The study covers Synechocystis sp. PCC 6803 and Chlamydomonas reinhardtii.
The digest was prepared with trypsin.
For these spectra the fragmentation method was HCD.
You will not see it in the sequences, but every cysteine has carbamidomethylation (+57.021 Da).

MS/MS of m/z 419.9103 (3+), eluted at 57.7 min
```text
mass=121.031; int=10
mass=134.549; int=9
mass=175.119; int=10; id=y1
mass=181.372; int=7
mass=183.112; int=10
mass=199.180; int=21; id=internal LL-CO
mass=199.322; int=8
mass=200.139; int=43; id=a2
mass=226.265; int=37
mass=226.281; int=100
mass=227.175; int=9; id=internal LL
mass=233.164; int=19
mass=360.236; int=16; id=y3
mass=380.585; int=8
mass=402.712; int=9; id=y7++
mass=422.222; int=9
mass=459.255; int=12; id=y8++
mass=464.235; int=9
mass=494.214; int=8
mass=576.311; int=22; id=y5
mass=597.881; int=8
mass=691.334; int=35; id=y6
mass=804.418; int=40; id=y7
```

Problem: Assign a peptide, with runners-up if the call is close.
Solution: NLLLLDSEGKR
Estimated confidence: near certain

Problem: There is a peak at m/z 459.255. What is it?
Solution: The signal at m/z 459.255 corresponds to y8++, namely the last 8 residues (LLDSEGKR), charge 2+.

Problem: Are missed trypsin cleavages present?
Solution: 1 altogether: after K10.

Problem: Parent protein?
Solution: Coatomer subunit zeta (CHLRE_08g371450v5, A0A2K3DH79, Chlamydomonas reinhardtii), residues 13 to 23.

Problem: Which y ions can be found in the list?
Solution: y1, y3, y5, y6, y7 and y8.